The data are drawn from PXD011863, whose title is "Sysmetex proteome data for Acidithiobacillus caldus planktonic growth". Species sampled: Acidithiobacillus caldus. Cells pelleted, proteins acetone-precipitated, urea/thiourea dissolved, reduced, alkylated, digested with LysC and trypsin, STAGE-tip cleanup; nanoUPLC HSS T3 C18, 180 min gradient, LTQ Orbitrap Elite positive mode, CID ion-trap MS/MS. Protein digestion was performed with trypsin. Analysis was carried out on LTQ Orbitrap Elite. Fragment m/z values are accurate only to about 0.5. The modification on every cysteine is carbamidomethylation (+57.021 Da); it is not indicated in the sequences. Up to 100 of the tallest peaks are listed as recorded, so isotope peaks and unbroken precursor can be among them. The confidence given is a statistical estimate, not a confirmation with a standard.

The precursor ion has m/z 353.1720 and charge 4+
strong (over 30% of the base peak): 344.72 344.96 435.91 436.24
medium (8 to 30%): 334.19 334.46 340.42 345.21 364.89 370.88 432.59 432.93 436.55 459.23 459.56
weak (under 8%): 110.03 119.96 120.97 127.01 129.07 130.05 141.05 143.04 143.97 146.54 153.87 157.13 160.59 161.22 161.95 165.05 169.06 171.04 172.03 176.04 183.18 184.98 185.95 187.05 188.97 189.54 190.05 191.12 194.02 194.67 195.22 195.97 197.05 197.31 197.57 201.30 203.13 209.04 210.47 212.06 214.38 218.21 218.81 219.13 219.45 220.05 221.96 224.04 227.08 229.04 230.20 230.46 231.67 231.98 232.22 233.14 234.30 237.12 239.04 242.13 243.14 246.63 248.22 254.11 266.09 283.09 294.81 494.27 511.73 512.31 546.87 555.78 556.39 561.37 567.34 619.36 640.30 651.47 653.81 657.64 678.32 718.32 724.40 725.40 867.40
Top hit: NGQEVGHYHVGGR (prob. 99%)
Molecular formula: C59H88N22O19; Calculated mass: 1408.6596 Da; Intensity explained: 31%; Backbone bonds with an ion: 4 of 12; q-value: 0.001; Taxon: Acidithiobacillus caldus; Stretches of unproven order: N1-Q3, E4-V5, G6-H7, Y8-H9, V10-R13
Ions assigned: y6++ at 344.72, y12+++ or y8-H2O++ at 432.93, y10+++ at 370.88, y8+++ at 294.81, b3-NH3 at 283.09, b9++ at 511.73, y4++ at 194.67